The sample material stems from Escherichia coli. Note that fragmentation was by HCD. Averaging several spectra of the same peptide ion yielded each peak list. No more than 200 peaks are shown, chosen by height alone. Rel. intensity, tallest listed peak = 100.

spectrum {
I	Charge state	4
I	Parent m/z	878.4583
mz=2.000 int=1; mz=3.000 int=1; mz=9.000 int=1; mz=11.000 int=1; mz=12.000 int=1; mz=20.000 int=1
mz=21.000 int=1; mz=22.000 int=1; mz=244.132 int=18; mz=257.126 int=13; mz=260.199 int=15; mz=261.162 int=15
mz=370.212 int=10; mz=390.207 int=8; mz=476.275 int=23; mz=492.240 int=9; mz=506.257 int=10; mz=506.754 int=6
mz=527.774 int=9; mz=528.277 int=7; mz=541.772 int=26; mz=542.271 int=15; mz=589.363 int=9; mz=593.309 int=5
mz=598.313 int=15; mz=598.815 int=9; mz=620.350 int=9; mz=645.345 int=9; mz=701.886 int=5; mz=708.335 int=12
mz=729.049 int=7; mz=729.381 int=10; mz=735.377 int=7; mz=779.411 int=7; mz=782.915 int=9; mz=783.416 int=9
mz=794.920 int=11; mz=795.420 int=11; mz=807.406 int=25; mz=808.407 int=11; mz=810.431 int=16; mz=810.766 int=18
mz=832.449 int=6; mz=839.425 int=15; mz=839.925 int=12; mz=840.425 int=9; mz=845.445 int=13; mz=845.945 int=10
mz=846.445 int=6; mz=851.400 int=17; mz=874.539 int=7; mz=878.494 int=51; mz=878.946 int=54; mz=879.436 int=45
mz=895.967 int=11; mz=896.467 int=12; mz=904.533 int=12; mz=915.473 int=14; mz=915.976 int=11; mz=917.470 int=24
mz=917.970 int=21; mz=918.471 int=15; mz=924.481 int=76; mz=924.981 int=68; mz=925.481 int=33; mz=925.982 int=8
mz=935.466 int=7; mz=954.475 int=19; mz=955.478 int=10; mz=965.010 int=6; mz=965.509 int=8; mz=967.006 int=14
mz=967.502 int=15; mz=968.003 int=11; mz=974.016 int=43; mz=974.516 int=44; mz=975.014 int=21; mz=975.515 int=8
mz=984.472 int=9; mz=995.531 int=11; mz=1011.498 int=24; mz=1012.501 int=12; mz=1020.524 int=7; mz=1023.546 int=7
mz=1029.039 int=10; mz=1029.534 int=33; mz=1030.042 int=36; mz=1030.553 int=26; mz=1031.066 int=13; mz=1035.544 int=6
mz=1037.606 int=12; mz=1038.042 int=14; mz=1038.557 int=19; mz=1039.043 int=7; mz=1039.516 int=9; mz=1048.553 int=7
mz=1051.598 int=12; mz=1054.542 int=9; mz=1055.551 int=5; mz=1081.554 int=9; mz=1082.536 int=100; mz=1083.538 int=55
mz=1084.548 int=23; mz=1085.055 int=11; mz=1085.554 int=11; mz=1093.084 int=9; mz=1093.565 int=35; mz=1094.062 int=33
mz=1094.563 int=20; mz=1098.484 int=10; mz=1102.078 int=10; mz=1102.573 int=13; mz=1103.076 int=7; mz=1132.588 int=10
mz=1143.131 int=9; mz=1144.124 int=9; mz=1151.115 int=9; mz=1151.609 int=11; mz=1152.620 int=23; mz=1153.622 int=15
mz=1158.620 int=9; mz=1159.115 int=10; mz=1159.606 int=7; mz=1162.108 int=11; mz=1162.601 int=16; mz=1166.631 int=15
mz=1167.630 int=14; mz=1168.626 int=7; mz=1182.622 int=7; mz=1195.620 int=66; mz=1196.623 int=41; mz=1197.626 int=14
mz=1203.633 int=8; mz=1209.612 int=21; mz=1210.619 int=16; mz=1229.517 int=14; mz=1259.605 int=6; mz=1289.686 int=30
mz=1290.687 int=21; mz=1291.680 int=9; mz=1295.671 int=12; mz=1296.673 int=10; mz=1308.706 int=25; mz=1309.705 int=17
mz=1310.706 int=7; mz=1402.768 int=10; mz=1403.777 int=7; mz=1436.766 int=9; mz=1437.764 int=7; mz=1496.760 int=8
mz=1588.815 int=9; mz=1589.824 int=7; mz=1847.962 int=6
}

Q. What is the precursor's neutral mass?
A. First m/z − 1.00728, then × 4: 3509.804 Da.

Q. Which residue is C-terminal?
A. K (lysine).

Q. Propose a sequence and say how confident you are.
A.
1) VLDHQDVFGALLQQVGTTGEIHDYTALISELK (99%)

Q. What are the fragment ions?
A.
260.199 y2
476.275 y4
589.363 y5
874.539 y8
1152.620 y10
1289.686 y11
645.345 y11++
1402.768 y12
701.886 y12++
794.920 y14++
845.445 y15++
895.967 y16++
1847.962 y17
924.481 y17++
974.016 y18++
1038.042 y19++
1102.078 y20++
1158.620 y21++
593.309 b5
708.335 b6
807.406 b7
954.475 b8
1011.498 b9
506.257 b9++
1082.536 b10
541.772 b10++
1195.620 b11
598.313 b11++
1308.706 b12
1436.766 b13
782.915 b14++
832.449 b15++
915.473 y17-H2O++
965.010 y18-H2O++
965.509 y18-NH3++
1029.039 y19-H2O++
1029.534 y19-NH3++
1093.565 y20-NH3++
779.411 a7
1054.542 a10
1167.630 a11
257.126 int(QQ)
370.212 int(LQQ)
506.754 b9++ iso1
542.271 b10++ iso1
598.815 b11++ iso1
783.416 b14++ iso1
795.420 y14++ iso1
808.407 b7 iso1
845.945 y15++ iso1
846.445 y15++ iso2
896.467 y16++ iso1
915.976 y17-H2O++ iso1
924.981 y17++ iso1
925.481 y17++ iso2
925.982 y17++ iso3
955.478 b8 iso1
974.516 y18++ iso1
975.014 y18++ iso2
975.515 y18++ iso3
1012.501 b9 iso1
1030.042 y19-NH3++ iso1
1030.553 y19-NH3++ iso2
1031.066 y19-NH3++ iso3
1038.557 y19++ iso1
1039.043 y19++ iso2
1055.551 a10 iso1
1083.538 b10 iso1
1084.548 b10 iso2
1085.554 b10 iso3
1094.062 y20-NH3++ iso1
1094.563 y20-NH3++ iso2
1102.573 y20++ iso1
1103.076 y20++ iso2
1153.622 y10 iso1
1159.115 y21++ iso1
1159.606 y21++ iso2
1168.626 a11 iso1
1196.623 b11 iso1
1197.626 b11 iso2
1290.687 y11 iso1
1291.680 y11 iso2
1309.705 b12 iso1
1310.706 b12 iso2
1403.777 y12 iso1
1437.764 b13 iso1